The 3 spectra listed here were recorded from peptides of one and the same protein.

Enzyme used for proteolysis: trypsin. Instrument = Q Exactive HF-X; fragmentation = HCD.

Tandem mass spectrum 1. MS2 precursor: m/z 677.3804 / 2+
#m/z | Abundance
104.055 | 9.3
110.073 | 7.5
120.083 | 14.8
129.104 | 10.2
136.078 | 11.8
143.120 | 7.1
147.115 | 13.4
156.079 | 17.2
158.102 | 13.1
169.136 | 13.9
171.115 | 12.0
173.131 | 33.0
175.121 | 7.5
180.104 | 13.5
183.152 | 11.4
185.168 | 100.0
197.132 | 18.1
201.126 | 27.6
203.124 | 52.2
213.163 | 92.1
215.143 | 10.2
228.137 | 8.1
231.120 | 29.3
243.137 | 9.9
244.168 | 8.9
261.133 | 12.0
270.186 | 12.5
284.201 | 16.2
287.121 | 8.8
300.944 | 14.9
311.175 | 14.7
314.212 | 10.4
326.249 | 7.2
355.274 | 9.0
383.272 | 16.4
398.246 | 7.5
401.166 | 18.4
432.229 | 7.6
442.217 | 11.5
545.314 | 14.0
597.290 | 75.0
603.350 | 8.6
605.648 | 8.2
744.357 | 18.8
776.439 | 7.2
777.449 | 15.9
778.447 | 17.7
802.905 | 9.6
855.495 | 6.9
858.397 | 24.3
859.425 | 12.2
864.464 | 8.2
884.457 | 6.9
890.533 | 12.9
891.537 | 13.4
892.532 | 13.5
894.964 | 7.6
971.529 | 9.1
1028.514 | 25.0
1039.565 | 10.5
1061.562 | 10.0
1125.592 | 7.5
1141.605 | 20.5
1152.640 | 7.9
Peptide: IVLGLNFPVNMH (prob. 99%)
Ion assignments:
104.06 Imm-M
110.07 Imm-H
120.08 Imm-F
156.08 y1
185.17 a2
213.16 b2
270.19 internal VLG
284.20 internal LGL
287.12 y2
311.18 internal PVN
326.25 b3
355.27 a4
383.27 b4
398.25 internal LGLN
401.17 y3
432.23 internal GLNF
442.22 internal PVNM
597.29 y5
744.36 y6
858.40 y7
1028.51 y9
1141.61 y10

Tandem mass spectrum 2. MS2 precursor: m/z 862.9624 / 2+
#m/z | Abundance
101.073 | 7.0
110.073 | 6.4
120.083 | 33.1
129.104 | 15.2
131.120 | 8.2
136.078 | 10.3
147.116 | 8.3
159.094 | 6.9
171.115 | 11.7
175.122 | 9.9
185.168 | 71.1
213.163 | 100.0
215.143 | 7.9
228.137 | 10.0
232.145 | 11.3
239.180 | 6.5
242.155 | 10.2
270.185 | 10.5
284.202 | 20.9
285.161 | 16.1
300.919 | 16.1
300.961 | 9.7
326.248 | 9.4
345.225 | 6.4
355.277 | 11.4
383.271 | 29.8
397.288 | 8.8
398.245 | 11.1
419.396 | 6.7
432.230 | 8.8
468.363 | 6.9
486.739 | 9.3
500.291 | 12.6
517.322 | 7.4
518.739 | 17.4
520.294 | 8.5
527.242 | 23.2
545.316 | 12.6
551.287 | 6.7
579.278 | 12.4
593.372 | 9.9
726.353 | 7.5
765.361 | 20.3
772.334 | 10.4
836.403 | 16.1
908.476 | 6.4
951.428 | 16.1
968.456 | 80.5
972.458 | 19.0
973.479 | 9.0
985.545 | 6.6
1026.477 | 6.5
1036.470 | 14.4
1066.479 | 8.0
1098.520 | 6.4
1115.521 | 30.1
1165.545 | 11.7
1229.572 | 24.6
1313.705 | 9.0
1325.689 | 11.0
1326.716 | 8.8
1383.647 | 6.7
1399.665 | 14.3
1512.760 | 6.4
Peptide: IVLGLNFPVNMHWAN (prob. 99%)
Ion assignments:
110.07 Imm-H
120.08 Imm-F
159.09 Imm-W
171.12 internal LG
185.17 a2
213.16 b2
228.14 internal LN
270.19 internal VLG
284.20 internal LGL
285.16 internal GLN
326.25 b3
355.28 a4
383.27 b4
398.25 internal LGLN
432.23 internal GLNF
527.24 y4
579.28 internal PVNMH
593.37 b6-NH3
765.36 internal PVNMHW
772.33 y6
951.43 y8-NH3
968.46 y8
1115.52 y9
1229.57 y10
1399.67 y12
1512.76 y13

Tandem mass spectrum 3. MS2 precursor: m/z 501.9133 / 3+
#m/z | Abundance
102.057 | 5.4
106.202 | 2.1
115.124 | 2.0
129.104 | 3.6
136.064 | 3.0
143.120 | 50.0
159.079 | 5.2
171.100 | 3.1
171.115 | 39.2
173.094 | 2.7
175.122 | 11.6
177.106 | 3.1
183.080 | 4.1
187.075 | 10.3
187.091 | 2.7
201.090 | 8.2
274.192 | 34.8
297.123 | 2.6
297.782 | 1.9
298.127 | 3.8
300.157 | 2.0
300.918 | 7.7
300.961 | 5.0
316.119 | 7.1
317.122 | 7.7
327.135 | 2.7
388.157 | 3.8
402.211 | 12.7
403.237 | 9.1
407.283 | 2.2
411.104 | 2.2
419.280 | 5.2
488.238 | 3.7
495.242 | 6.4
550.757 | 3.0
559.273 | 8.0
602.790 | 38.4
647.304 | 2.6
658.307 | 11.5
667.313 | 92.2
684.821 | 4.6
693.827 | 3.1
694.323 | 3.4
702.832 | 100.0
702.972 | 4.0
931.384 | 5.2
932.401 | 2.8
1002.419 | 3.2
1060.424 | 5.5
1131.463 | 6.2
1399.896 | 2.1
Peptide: VAESQADREDEVR (prob. 99%)
Ion assignments:
102.06 Imm-E
143.12 a2
159.08 internal AD-CO
171.12 b2
173.09 internal AE-CO
175.12 y1
183.08 internal AE-H2O
187.08 internal AD
201.09 internal AE
274.19 y2
300.16 b3
402.21 y6++
403.24 y3
495.24 y8++
550.76 y9-NH3++
559.27 y9++
602.79 y10++
647.30 y5
658.31 y11-H2O++
667.31 y11++
693.83 y12-H2O++
694.32 y12-NH3++
702.83 y12++

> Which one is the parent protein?
Glycine--tRNA ligase beta subunit (glyS, A0A1D2LCX4, Brochothrix thermosphacta).

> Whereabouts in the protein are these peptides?
VAESQADREDEVR (60-72), IVLGLNFPVNMH (136-147), IVLGLNFPVNMHWAN (136-150).

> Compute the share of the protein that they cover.
4% of the protein: 28 of 688 residues.